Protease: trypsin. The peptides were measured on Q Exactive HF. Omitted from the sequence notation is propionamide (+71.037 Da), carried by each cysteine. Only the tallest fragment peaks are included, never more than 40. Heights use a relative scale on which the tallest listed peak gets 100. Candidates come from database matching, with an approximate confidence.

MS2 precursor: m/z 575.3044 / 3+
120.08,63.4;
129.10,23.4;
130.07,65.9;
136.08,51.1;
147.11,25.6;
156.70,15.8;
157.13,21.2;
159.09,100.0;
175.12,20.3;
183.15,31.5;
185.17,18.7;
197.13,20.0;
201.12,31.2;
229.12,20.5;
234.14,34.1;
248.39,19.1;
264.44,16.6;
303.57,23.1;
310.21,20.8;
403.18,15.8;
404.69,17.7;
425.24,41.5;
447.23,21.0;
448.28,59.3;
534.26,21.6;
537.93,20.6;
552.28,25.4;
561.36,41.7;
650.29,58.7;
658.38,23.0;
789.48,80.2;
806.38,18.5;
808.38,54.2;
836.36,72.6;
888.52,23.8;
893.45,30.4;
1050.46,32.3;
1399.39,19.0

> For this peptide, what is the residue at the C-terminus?
K = lysine.

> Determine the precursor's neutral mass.
A neutral mass of 1722.891 Da follows from (m/z − 1.00728) × 3.

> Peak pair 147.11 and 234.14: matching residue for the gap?
Spacing 87.03 -> serine (S), residue mass 87.03.

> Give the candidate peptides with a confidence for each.
ERNYSWVDIITISK
Certainty: 99%

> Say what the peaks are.
imm. W 159.09, y7 789.48, b6 836.36, y4 448.28, b5 650.29, imm. Y 136.08, y5 561.36, y2 234.14, b8 1050.46, internal-IS 201.12, y1 147.11, y8 888.52, y1-H2O 129.10, internal-DI 229.12

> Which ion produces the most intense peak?
The ion at m/z 159.09 is imm. W, corresponding to the immonium ion of tryptophan.